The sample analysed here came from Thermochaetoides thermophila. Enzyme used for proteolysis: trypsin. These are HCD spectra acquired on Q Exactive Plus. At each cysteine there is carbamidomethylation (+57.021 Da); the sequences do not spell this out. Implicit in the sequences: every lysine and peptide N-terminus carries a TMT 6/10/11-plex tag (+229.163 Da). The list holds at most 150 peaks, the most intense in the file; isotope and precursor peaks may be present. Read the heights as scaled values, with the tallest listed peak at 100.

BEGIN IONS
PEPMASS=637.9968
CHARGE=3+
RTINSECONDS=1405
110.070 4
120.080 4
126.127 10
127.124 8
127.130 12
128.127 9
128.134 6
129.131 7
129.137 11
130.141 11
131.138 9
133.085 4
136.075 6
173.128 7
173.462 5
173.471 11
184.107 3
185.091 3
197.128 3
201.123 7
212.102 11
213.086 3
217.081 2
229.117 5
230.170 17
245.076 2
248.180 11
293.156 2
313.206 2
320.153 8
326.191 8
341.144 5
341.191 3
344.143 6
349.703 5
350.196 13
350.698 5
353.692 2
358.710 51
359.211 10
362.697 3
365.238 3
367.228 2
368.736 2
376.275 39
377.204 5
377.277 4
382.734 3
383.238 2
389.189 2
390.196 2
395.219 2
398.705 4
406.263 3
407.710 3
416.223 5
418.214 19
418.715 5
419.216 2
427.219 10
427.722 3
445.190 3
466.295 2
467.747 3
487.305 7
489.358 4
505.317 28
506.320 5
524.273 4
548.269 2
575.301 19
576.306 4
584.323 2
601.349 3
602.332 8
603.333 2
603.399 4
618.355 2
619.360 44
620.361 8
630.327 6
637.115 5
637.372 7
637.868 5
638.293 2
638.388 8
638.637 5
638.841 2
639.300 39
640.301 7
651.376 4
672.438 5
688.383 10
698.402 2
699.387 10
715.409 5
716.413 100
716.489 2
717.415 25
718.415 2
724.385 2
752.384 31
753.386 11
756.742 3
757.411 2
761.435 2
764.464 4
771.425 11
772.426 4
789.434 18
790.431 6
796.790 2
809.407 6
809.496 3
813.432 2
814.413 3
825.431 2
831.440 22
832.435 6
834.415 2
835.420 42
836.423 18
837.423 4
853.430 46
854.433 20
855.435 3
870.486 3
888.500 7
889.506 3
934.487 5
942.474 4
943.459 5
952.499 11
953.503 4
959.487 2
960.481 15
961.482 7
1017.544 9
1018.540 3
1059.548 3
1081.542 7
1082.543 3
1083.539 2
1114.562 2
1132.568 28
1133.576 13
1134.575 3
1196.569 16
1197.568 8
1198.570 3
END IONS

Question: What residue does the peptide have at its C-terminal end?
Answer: Residue: lysine (K).

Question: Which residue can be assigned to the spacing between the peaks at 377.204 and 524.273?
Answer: The gap is 147.069, which matches phenylalanine (F), residue mass 147.068.

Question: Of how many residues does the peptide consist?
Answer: A total of 12 residues.

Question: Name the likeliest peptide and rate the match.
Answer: M[Oxidation]FDITVEDPNEK, 99%

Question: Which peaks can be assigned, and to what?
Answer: 716.413 y4, 358.710 y4++, 853.430 b5, 619.360 y3, 835.420 b5-H2O, 376.275 y1, 752.384 b4, 505.317 y2, 1132.568 b8-CH4SO, 717.415 y4 iso1, 831.440 y5, 854.433 b5 iso1, 575.301 b3-CH4SO, 836.423 b5-H2O iso1, 789.434 b5-CH4SO, 230.170 intact tag, 1196.569 b8, 960.481 y6, 1133.576 b8-CH4SO iso1, 350.196 y4-NH3++, 127.130 reporter, 129.137 reporter, 212.102 PN internal, 952.499 b6, 130.141 reporter, 753.386 b4 iso1, 699.387 y4-NH3, 359.211 y4++ iso1, 688.383 b4-CH4SO, 126.127 reporter, 1017.544 b7-CH4SO, 128.127 reporter, 131.138 reporter, 127.124 reporter, 602.332 y3-NH3, 620.361 y3 iso1, 1197.568 b8 iso1, 888.500 b6-CH4SO, 201.123 TV internal, 487.305 y2-H2O, 1081.542 b7, 129.131 reporter, 173.128 TV-CO internal, 961.482 y6 iso1, 128.134 reporter, 790.431 b5-CH4SO iso1, 344.143 VED internal, 934.487 b6-H2O, 229.117 DI internal, 350.698 y4-NH3++ iso1, 349.703 y4-H2O++, 416.223 y5++, 377.204 b1, 341.144 PNE internal, 506.320 y2 iso1, 943.459 y6-NH3, 377.277 y1 iso1, 576.306 b3-CH4SO iso1, 524.273 b2, 942.474 y6-H2O, 120.080 imm. F, 837.423 b5-H2O iso2, 953.503 b6 iso1, 814.413 y5-NH3, 1018.540 b7-CH4SO iso1, 1059.548 y7, 1198.570 b8 iso2, 1082.543 b7 iso1, 407.710 y5-NH3++, 184.107 PN-CO internal, 445.190 TVED internal, 185.091 DP-CO internal, 889.506 b6-CH4SO iso1, 213.086 DP internal, 855.435 b5 iso2, 601.349 y3-H2O, 1134.575 b8-CH4SO iso2, 217.081 ED-CO internal, 245.076 ED internal, 718.415 y4 iso2, 698.402 y4-H2O, 825.431 a5, 1083.539 b7 iso2, 724.385 a4, 603.333 y3-NH3 iso1, 813.432 y5-H2O

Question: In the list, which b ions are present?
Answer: b1, b2, b4, b5, b6, b7 and b8.

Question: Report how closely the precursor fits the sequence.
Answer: Taking 637.9973 as the calculated m/z, the error equals -0.8 ppm.

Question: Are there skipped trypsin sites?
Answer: Missed cleavages: none.

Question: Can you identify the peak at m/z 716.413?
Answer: That peak, m/z 716.413, is y4: the last 4 residues (PNEK), charge 1+.